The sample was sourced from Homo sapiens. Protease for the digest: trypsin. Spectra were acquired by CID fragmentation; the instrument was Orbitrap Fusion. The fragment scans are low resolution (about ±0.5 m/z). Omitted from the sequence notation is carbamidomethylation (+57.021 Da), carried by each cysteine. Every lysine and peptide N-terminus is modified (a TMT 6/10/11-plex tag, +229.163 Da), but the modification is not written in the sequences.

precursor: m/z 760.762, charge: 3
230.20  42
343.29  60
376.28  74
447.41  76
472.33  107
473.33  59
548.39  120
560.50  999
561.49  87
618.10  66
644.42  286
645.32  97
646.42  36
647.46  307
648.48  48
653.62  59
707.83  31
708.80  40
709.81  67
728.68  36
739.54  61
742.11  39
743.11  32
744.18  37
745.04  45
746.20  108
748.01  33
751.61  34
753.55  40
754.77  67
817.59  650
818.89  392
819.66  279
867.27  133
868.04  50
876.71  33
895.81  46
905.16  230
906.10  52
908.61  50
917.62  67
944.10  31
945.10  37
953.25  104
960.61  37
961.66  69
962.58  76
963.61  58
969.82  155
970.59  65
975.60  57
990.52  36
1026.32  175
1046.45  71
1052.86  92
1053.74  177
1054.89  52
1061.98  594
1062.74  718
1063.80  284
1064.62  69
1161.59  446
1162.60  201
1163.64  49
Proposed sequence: LEGDMSLADKDVTAK
Probability correct: 99%
Other possibilities: nothing close
Molecular formula: C90[13C]12H173N20[15N]3O32S
Source protein: Protein AHNAK2 (AHNAK2, Q8IVF2)
Protein's organism: Homo sapiens
Stretches of unproven order: S6-L7, K10-D11
Ion assignments: y1 (376.28), y2 (447.41), y3 (548.39), y4 (647.46), y6++ (560.50), y7++ (618.10), y8++ (653.62), y10++ (753.55), y11++ (818.89), y12++ (876.71), y13++ (905.16), y14++ (969.82), b1 (343.29), b2 (472.33), b7 (975.60), b9 (1161.59), b11++ (817.59), b12++ (867.27), b13++ (917.62), b14++ (953.25), b4 or y8-H2O++ (644.42), y4 13C (648.48), b9 13C (1162.60)